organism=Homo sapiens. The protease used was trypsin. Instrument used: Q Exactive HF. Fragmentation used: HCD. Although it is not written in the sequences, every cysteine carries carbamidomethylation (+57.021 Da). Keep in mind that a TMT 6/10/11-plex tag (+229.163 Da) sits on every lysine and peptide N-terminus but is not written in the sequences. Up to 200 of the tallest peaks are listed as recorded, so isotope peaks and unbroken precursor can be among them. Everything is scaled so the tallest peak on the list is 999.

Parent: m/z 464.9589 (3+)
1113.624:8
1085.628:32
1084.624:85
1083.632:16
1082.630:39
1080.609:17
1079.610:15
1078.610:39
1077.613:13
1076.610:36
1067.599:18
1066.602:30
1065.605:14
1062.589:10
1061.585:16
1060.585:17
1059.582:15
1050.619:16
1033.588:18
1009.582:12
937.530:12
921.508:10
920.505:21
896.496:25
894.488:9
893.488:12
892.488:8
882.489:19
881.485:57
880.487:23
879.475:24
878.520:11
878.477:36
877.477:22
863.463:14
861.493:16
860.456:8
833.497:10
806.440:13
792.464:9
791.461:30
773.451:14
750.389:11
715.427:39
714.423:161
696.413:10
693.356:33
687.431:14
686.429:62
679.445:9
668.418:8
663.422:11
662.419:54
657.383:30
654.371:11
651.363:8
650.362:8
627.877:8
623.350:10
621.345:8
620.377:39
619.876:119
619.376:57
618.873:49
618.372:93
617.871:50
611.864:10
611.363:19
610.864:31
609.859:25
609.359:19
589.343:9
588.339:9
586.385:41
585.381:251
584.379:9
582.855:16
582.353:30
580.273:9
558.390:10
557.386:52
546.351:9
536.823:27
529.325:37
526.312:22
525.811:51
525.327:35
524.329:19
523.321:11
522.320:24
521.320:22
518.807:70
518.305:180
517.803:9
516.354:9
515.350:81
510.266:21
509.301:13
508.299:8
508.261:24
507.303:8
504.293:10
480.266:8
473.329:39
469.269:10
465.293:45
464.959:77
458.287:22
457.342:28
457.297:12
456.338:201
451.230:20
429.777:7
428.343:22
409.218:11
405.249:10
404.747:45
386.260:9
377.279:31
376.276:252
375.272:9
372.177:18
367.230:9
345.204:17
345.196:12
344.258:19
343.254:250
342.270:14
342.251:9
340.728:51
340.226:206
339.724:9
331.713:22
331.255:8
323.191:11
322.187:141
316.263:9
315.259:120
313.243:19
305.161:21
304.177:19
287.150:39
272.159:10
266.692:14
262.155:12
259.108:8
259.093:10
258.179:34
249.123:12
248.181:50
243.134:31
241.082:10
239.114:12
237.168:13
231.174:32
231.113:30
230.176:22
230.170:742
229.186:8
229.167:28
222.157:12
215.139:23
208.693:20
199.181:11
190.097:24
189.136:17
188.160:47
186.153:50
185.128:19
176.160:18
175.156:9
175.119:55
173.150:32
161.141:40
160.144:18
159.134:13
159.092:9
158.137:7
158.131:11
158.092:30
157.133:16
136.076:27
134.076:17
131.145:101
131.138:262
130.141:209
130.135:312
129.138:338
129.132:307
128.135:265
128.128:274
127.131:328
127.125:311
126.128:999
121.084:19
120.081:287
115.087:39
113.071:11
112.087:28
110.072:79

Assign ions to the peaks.
112.09 → imm. R-NH3
120.08 → imm. F
121.08 → imm. F iso1
126.13 → reporter
127.13 → reporter
127.13 → reporter
128.13 → reporter
128.14 → reporter
129.13 → reporter
129.14 → reporter
130.14 → reporter
130.14 → reporter
131.14 → reporter
131.15 → reporter
215.14 → int(LE-CO)
230.17 → intact tag
231.17 → intact tag iso1
241.08 → int(EE-H2O)
243.13 → int(LE)
258.18 → y2-NH3 2+
259.09 → int(EE)
266.69 → y2 2+
304.18 → int(FR)
315.26 → a1
316.26 → a1 iso1
331.71 → y3-NH3 2+
340.23 → y3 2+
340.73 → y3 2+ iso1
343.25 → b1
344.26 → b1 iso1
372.18 → int(LEE)
376.28 → y1
377.28 → y1 iso1
404.75 → y4 2+
405.25 → y4 2+ iso1
428.34 → a2
456.34 → b2
457.34 → b2 iso1
464.96 → precursor 3+
465.29 → precursor 3+ iso1
469.27 → y5 2+
509.30 → b6 2+
515.35 → y2-NH3
516.35 → y2-NH3 iso1
525.81 → y6 2+
526.31 → y6 2+ iso1
557.39 → a3
558.39 → a3 iso1
585.38 → b3
586.39 → b3 iso1
662.42 → y3-NH3
663.42 → y3-NH3 iso1
679.45 → y3
686.43 → a4
687.43 → a4 iso1
696.41 → b4-H2O
714.42 → b4
715.43 → b4 iso1
791.46 → y4-NH3
792.46 → y4-NH3 iso1
833.50 → a5
861.49 → b5
920.51 → y5-NH3
921.51 → y5-NH3 iso1
937.53 → y5
1033.59 → y6-NH3
1050.62 → y6

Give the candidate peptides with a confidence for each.
* ILEEFRK (0.99)